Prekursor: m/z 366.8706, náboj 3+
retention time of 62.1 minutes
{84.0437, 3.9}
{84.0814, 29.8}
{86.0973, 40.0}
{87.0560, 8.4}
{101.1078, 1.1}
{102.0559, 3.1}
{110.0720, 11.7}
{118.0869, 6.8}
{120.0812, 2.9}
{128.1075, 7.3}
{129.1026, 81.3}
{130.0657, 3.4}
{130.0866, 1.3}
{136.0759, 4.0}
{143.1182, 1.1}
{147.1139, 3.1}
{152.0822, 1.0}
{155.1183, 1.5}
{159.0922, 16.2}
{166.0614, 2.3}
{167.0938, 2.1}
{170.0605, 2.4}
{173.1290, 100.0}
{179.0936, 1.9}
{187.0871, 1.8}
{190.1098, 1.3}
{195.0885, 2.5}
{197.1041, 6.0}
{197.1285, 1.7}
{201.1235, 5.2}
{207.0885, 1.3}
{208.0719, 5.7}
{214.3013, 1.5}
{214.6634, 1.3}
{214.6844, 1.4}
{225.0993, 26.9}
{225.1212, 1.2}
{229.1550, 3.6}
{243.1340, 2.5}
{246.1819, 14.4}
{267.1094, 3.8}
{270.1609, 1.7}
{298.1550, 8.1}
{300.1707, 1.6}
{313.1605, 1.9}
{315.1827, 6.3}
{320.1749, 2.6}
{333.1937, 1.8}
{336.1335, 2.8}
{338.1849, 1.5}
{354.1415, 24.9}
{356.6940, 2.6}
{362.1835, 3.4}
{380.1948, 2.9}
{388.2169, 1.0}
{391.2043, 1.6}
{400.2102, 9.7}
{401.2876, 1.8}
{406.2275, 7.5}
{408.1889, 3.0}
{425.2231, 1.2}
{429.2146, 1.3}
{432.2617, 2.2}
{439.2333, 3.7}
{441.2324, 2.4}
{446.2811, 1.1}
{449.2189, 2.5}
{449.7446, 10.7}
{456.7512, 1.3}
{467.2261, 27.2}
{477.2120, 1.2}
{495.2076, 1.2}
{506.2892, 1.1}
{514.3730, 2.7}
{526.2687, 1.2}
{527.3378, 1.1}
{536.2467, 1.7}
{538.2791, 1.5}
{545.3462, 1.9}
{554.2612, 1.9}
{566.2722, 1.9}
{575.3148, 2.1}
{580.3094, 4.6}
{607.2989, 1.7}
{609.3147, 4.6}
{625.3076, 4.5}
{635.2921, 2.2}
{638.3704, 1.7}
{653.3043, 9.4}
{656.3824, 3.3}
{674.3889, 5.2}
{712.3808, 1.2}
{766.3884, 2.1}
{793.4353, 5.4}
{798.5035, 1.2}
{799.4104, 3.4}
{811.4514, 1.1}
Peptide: SLSHELWKV
Certainty: confident
PTMs: none; Explained intensity: 56%; Bond coverage: 8 of 8; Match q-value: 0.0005; Taxon: Homo sapiens; Measured neutral mass: 1097.590 Da; Order not fixed by the main ion series: none
Peak assignments:
ion	m/z
imm(E-H2O)	84.0437
imm(K-NH3)	84.0814
imm(L/I)	86.0973
imm(K)	101.1078
imm(E)	102.0559
imm(H)	110.0720
y1+	118.0869
imm(W)	159.0922
a2+	173.1290
b2+	201.1235
y2-NH3+	229.1550
y2+	246.1819
int LSH-H2O	320.1749
int SHE-H2O	336.1335
int LSH	338.1849
int SHE	354.1415
int HEL-H2O	362.1835
int HEL	380.1948
y6++	406.2275
int ELW	429.2146
y3+	432.2617
y7-NH3++	441.2324
y7++	449.7446
int LSHE	467.2261
y8++	506.2892
y4-H2O+	527.3378
b5-H2O+	536.2467
y4+	545.3462
b5+	554.2612
int HELW	566.2722
y5-H2O+	656.3824
y5+	674.3889
y6-H2O+	793.4353
y6+	811.4514

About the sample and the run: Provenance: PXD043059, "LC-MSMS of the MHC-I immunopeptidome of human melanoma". The origin of the sample is Homo sapiens. Sample conditions: extract: MHC class I immunoprecipitated peptides. Measurement was carried out with no protease digestion. Instrument | orbitrap.